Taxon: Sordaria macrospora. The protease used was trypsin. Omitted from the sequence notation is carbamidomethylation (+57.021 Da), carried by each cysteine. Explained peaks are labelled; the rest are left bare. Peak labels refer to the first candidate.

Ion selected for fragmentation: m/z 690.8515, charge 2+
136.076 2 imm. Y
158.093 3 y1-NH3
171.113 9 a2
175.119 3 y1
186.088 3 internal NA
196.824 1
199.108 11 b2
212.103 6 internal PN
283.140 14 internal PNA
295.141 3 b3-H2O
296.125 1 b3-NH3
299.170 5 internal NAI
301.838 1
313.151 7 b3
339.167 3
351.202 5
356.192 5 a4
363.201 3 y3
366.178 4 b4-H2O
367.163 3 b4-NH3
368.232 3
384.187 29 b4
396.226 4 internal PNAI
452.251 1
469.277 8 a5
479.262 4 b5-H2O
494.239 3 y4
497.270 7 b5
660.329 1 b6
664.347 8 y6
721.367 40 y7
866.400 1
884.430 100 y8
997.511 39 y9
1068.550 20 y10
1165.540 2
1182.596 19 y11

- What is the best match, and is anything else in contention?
  1. TPNAIYGGLMSTR | 0.99

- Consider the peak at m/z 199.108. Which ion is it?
  The peak at m/z 199.108 is assigned to b2, which represents the first 2 residues (TP), charge 1+.